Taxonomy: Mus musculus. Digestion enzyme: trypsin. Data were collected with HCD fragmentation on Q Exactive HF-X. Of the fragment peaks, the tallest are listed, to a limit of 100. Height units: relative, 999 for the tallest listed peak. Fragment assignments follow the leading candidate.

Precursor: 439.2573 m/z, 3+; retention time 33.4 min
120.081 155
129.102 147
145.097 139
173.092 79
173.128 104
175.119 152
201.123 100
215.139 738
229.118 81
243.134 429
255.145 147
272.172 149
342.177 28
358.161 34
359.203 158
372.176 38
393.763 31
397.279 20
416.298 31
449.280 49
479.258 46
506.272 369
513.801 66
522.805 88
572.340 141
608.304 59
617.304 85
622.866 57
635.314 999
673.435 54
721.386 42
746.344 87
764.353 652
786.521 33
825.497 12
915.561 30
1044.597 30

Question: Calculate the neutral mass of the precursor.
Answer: By the relation M = (m/z − 1.00728) × 3, M is 1314.750 Da.

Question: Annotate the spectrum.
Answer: 506.272 b9-NH3++; 175.119 y1; 572.340 y9++; 145.097 a2; 522.805 y8++; 173.092 b2; 513.801 y8-H2O++; 622.866 y10++; 673.435 y5; 449.280 y7-H2O++; 358.161 int VEE; 786.521 y6; 393.763 y6++; 416.298 y3; 915.561 y7; 1044.597 y8

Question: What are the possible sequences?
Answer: ATVEELKEKLR
How sure: firm
Another precursor seems to contribute: IEEFSPR/2 at m/z 439.22, with 243.134 b2; 272.172 y2; 359.203 y3; 372.176 b3; 635.314 y5; 764.353 y6